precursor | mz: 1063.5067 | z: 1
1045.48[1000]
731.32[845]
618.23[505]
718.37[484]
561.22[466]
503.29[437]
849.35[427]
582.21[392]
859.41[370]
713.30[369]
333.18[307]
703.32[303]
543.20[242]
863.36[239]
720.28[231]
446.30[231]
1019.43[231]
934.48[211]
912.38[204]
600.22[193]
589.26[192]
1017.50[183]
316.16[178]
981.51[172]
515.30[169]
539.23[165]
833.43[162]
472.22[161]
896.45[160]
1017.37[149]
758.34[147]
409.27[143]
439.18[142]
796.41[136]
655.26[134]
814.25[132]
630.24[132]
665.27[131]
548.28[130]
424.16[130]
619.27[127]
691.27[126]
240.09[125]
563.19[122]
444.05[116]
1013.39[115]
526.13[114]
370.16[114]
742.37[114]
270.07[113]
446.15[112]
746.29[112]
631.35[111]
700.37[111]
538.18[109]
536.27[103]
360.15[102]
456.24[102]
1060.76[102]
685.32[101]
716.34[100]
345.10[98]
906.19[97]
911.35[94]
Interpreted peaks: 333.18 = y2 | 503.29 = y4 | 543.20 = b6-H2O | 561.22 = b6 | 600.22 = b7-H2O | 618.23 = b7 | 631.35 = y6 | 700.37 = y7-H2O | 703.32 = a8 | 713.30 = b8-H2O | 718.37 = y7 | 731.32 = b8 | 833.43 = y8 | 859.41 = b9 | 934.48 = y9 | 1045.48 = p-H2O
Ranking: {"ETDSGAGLKW": "high"}
PTMs: none
Matched intensity: 46%
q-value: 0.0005
Protein match: DNA fragmentation factor subunit alpha (DFFA, O00273)
Position in protein: 115-124
Taxon: Homo sapiens

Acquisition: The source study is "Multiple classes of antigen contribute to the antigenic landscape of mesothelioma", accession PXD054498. The sample derives from Homo sapiens. The sample: material: pleural effusion cells; clinical group: epithelioid malignant pleural mesothelioma; extract: HLA class I peptides (W6/32 immunoprecipitation). Enzyme: none (no digestion step). Spectra were acquired on Bruker Daltonics timsTOF series.